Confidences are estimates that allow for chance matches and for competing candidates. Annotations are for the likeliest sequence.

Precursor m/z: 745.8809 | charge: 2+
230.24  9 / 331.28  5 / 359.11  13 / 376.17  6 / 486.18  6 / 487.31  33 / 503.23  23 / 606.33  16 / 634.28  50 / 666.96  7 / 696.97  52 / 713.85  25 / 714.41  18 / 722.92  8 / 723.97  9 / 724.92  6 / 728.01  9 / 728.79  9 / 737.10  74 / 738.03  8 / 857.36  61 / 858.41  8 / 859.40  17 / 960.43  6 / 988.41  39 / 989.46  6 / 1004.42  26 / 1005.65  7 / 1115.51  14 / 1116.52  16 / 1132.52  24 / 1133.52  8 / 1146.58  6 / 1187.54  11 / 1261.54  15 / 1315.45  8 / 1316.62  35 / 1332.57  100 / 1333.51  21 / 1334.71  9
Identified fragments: 503.23 is y4 | 857.36 is y7 | 1004.42 is y8 | 1132.52 is y9 | 359.11 is b1 | 487.31 is b2 | 634.28 is b3 | 859.40 is b5 | 988.41 is b6 | 1116.52 is b7 | 1187.54 is b8 | 1316.62 is b9 | 486.18 is y4-NH3 | 1115.51 is y9-NH3 | 714.41 is b4-NH3 | 331.28 is a1 | 606.33 is a3 | 960.43 is a6 | 737.10 is precursor-H2O²⁺ | 858.41 is y7 M+1 | 989.46 is b6 M+1 | 1133.52 is y9 M+1
Top hit: (tmt)-EQFPQEQAER, probability 0.99
Precursor error: +7.3 ppm | Intensity explained: 62% | Backbone bonds with an ion: 8 of 9 | Protein's organism: Escherichia coli | Measured neutral mass: 1489.747 Da | Order taken from the database: P4-Q5

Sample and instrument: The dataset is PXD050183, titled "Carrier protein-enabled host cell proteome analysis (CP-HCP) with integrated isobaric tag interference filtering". The sample under study is from Escherichia coli. DH5-alpha E. coli grown in LB, lysed, trypsin-digested, TMT-labelled and multiplexed with varying carrier proteome and BSA; analysed on Orbitrap Fusion by data-dependent MS2 or SPS-MS3 with real-time search. The sample: strain: DH5-alpha; material: cell lysate digest; medium: LB broth. Digestion of the proteins employed trypsin. Instrument and fragmentation method: Orbitrap Fusion, CID. MS2 resolution: low (0.5 m/z tolerance).